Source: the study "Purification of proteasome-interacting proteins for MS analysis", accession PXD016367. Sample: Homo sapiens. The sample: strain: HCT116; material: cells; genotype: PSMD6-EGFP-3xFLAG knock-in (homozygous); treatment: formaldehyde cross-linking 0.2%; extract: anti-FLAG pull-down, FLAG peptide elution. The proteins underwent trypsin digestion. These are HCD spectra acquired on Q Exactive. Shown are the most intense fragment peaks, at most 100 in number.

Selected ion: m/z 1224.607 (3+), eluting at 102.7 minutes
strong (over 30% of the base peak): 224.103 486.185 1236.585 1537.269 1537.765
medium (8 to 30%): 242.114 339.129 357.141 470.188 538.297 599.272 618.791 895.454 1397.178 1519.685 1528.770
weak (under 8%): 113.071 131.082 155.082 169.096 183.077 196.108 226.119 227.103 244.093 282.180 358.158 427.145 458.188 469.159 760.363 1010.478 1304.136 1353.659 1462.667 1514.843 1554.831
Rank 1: (+42.01)-AQDEIPALSVSRPQTGLSFLGPEPEDLEDLYSR
Est. probability: 0.35
Peak identities: 538.297 y4, 895.454 y7, 1010.478 y8, 1236.585 y10, 618.791 y10²⁺, 1462.667 y12, 1519.685 y13, 760.363 y13²⁺, 1537.269 y28²⁺, 242.114 b2, 357.141 b3, 486.185 b4, 599.272 b5, 1528.770 y28-NH3²⁺, 224.103 b2-H2O, 339.129 b3-H2O, 469.159 b4-NH3, 458.188 a4, 155.082 internal GP, 169.096 internal PA, 226.119 internal PQ, 227.103 internal PE, 244.093 internal QD, 282.180 internal IPA, 1537.765 y28²⁺ iso1